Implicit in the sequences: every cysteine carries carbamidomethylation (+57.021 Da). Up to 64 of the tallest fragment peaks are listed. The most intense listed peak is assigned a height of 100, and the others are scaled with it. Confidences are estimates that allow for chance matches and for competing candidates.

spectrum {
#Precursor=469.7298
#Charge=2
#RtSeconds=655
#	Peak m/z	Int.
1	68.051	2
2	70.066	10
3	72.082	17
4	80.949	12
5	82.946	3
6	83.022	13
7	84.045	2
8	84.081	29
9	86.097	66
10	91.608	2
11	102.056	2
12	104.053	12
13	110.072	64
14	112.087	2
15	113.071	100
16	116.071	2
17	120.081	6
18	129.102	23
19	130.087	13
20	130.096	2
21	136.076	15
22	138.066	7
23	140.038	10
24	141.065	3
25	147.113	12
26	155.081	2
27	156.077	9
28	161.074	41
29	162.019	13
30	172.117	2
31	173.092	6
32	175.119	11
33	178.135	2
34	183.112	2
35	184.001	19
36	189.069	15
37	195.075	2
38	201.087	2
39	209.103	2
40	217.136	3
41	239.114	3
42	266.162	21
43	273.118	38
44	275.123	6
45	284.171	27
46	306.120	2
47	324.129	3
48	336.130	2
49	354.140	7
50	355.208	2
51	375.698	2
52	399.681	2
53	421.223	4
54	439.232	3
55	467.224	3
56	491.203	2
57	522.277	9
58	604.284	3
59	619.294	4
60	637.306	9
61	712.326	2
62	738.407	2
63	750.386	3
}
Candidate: GMLDTHHK (confidence 0.99)
Elemental formula: C39H63N13O12S | Monoisotopic mass: 937.4440 Da | Precursor mass error: +1.1 ppm | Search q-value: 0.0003 | Source protein: Eukaryotic translation initiation factor 5 (EIF5, P55010) | Location: 129-136 | Stretches of unproven order: G1-M2, T5-H6
Annotation:
immonium K-NH3 84.081
immonium L/I 86.097
immonium M 104.053
immonium H 110.072
y1-H2O 129.102
y1-NH3 130.087
y1 147.113
a2 161.074
b2 189.069
y2-H2O 266.162
y2 284.171
internal-DTH-H2O 336.130
internal-DTH 354.140
y6++ 375.698
internal-LDTH 467.224
y4 522.277
y5-H2O 619.294
y5 637.306
y6 750.386

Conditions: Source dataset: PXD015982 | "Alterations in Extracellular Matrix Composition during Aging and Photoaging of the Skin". organism=Homo sapiens. Proteins were cut into peptides with trypsin. What were the spectra measured on? LTQ Orbitrap Velos.